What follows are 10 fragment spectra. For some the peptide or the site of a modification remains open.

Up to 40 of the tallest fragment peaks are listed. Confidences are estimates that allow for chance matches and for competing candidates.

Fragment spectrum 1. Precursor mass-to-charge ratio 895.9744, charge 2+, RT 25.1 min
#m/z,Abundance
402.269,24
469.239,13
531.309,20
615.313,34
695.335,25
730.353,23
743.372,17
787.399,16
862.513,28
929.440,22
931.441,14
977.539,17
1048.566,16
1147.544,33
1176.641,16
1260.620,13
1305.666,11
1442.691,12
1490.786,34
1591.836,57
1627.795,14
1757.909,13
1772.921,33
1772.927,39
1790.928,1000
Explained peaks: 402.269: y4; 531.309: y5; 862.513: y8; 977.539: y9; 1048.566: y10; 1176.641: y11; 1305.666: y12; 1490.786: y13; 1591.836: y14; 615.313: b5; 743.372: b6; 929.440: b8; 1147.544: b10; 1260.620: b11; 695.335: b12^2+; 787.399: b14^2+; 469.239: b4-NH3; 1442.691: b13-H2O; 1627.795: b15-NH3; 1790.928: precursor
Candidates, best first:
1. AQTK[Carbamidomethyl]EQADFAIEALAK - 0.45
2. AQTK[Carbamidomethyl]EQADFALEALAK - 0.45
I/L variants: identical fragment masses.
Neutral mass: 1789.934 Da

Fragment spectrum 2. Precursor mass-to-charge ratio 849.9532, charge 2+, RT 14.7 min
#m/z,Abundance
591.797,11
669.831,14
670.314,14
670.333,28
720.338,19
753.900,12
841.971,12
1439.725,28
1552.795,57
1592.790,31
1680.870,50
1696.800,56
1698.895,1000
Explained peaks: 669.831: b10^2+; 1439.725: b11; 1552.795: b12; 1698.895: precursor
Candidates, best first:
1. LRENVFQEH[Carbamidomethyl]QTLK - 0.15
2. [Carbamidomethyl]-LRENVFQEHQTLK - 0.10
3. LRENVFQE[Carbamidomethyl]HQTLK - 0.05
4. anything else - 0.70
The fragments leave the site open.
Neutral mass: 1697.892 Da

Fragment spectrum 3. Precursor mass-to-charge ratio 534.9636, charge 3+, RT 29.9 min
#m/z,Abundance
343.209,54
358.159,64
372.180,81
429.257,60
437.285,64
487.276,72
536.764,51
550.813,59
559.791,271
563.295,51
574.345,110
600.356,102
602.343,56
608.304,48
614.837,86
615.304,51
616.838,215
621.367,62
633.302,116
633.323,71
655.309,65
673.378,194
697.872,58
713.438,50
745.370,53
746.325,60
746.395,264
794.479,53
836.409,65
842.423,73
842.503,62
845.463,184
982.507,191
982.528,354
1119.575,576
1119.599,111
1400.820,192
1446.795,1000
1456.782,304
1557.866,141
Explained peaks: 633.302: y5; 746.395: y6; 845.463: y7; 982.528: y8; 1119.575: y9; 616.838: y10^2+; 673.378: y11^2+; 1446.795: y12; 621.367: b5; 429.257: b7^2+; 614.837: b10^2+; 1456.782: b12; 615.304: y5-H2O; 358.159: int EEV; 372.180: int LEE; 487.276: int LHHV
Candidates, best first:
1. [Carbamidomethyl]-VTLLHHVLEEVEK - 0.75
2. anything else - 0.25
Neutral mass: 1601.869 Da

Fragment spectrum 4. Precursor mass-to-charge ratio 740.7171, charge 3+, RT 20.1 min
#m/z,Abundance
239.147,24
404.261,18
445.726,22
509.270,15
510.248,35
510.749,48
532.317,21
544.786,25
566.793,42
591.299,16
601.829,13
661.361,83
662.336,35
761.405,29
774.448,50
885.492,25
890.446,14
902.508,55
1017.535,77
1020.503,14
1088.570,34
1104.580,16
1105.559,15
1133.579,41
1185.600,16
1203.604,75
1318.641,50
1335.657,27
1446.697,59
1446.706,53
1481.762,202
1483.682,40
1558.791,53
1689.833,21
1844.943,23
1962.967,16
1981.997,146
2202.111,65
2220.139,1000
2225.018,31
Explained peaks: nothing assigned
Candidates, best first: none found
Neutral mass: 2219.129 Da

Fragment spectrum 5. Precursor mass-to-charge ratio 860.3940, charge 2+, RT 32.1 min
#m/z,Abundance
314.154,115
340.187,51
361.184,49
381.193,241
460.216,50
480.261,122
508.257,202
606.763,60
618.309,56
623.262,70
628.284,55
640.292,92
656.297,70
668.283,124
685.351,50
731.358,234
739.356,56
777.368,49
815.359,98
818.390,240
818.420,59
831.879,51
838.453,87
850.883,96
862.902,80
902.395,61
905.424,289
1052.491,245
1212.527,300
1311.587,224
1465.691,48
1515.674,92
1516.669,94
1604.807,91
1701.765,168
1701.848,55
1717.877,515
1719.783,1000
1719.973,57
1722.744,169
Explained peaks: 731.358: y6; 818.390: y7; 905.424: y8; 1052.491: y9; 1212.527: y10; 606.763: y10^2+; 1311.587: y11; 656.297: y11^2+; 1515.674: y13; 831.879: y14^2+; 508.257: b5; 668.283: b6; 815.359: b7; 902.395: b8; 480.261: a5; 640.292: a6; 1516.669: y13 isotope
Candidates, best first:
1. GFGFVC[Carbamidomethyl]FSSPEE[Carbamidomethyl]ATK - 0.35
2. GFGFVC[Carbamidomethyl]FSSPE[Carbamidomethyl]EATK - 0.35
3. GFGFVC[Carbamidomethyl]FSSPEEATK[Carbamidomethyl] - 0.05
4. anything else - 0.25
The fragments leave the site open.
Neutral mass: 1718.773 Da

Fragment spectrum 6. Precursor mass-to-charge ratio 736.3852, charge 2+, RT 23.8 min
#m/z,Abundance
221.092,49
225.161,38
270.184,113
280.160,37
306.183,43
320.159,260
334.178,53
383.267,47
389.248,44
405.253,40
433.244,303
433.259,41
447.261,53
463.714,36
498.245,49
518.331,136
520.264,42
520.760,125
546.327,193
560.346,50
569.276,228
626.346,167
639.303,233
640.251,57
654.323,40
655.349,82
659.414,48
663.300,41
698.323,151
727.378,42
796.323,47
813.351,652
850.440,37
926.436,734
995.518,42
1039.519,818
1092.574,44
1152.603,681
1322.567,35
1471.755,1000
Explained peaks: 498.245: y3; 569.276: y4; 698.323: y5; 813.351: y6; 926.436: y7; 463.714: y7^2+; 1039.519: y8; 520.264: y8^2+; 1152.603: y9; 626.346: y10^2+; 221.092: b2; 320.159: b3; 433.244: b4; 546.327: b5; 659.414: b6; 796.323: y6-NH3; 405.253: a4; 518.331: a5; 727.378: precursor-H2O^2+; 1471.755: precursor; 270.184: int GVI; 383.267: int GVII
Candidates, best first:
1. YGVIILDEAH[Carbamidomethyl]ER - 0.55
2. YGVIILDEAHE[Carbamidomethyl]R - 0.15
3. anything else - 0.30
The fragments leave the site open.
Neutral mass: 1470.756 Da

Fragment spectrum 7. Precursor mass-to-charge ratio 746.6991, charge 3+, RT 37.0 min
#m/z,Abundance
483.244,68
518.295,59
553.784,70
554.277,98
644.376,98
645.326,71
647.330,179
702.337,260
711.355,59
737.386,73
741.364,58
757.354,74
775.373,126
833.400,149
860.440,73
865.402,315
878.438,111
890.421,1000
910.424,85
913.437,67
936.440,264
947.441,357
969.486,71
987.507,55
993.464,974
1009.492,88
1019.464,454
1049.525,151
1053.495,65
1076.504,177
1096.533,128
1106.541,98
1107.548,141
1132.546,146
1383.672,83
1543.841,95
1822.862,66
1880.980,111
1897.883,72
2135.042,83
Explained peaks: 518.295: y4; 647.330: y5; 833.400: y7; 890.421: y8; 1019.464: y9; 1132.546: y10; 702.337: b5; 865.402: b6; 993.464: b7; 1106.541: b8
Candidates, best first:
1. NFH[Carbamidomethyl]VFYQLLEGGEEETLR - 0.55
2. [Carbamidomethyl]-NFHVFYQLLEGGEEETLR - 0.10
3. anything else - 0.35
The fragments leave the site open.
Neutral mass: 2237.075 Da

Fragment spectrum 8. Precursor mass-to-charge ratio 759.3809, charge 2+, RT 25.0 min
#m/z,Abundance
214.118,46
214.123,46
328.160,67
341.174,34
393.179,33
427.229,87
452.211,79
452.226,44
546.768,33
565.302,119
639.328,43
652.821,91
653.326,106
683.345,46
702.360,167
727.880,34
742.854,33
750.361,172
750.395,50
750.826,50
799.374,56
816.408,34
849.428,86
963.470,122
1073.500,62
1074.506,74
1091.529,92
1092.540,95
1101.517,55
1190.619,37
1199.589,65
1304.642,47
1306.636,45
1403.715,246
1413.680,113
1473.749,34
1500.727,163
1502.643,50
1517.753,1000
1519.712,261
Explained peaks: 452.211: y3; 565.302: y4; 702.360: y5; 849.428: y6; 963.470: y7; 1091.529: y8; 1304.642: y10; 652.821: y10^2+; 1403.715: y11; 214.118: b2; 328.160: b3; 427.229: b4; 816.408: b7; 1073.500: y8-H2O; 1074.506: y8-NH3; 799.374: b7-NH3; 750.361: precursor-H2O^2+; 1517.753: precursor; 653.326: y10^2+ isotope; 1092.540: y8 isotope
Candidates, best first:
1. NVNVQNFHISW[Dioxidation]K - 0.85
2. anything else - 0.15
Matched intensity: 69% | Organism: Mus musculus | Neutral mass: 1516.747 Da | Stretches of unproven order: S10-K12

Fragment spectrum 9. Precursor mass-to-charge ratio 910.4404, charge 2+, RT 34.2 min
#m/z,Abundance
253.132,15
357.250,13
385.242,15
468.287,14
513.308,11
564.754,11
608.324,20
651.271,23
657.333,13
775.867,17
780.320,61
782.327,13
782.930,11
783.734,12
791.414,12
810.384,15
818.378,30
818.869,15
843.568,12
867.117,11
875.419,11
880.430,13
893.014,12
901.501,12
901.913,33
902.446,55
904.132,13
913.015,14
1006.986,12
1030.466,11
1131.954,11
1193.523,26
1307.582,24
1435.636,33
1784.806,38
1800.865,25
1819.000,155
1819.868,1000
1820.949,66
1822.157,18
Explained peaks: 651.271: y5; 780.320: y6; 1030.466: y8; 1193.523: y9; 1307.582: y10; 1435.636: y11; 818.378: y13^2+; 385.242: b4; 513.308: b5; 357.250: a4; 901.913: precursor-NH3^2+; 1819.868: precursor
Candidates, best first:
1. ALSIQNYHLEC[Carbamidomethyl]NETK - 0.90
Matched intensity: 66% | Organism: Mus musculus | Neutral mass: 1818.866 Da | Stretches of unproven order: A1-L2, S3-I4, H8-L9, C11-K15

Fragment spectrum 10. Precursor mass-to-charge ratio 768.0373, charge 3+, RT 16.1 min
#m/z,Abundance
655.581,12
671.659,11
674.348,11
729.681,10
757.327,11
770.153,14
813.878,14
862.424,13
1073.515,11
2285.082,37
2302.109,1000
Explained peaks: 862.424: y8; 1073.515: y19^2+; 813.878: b13^2+; 2302.109: precursor
Candidates, best first:
1. RQAQQERDELADE[Carbamidomethyl]IANSSGK - 0.30
2. anything else - 0.70
Neutral mass: 2301.090 Da

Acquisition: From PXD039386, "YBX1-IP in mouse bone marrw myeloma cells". The material is from Mus musculus. Cell lysis, YBX1 immunoprecipitation, SDS-PAGE, in-gel reduction (DTT), alkylation (iodoacetamide) and trypsin digestion, peptide extraction with acetonitrile/formic acid; LC-MS/MS on Q Exactive HF. Digest: trypsin. Spectra were recorded on Q Exactive HF using CID fragmentation.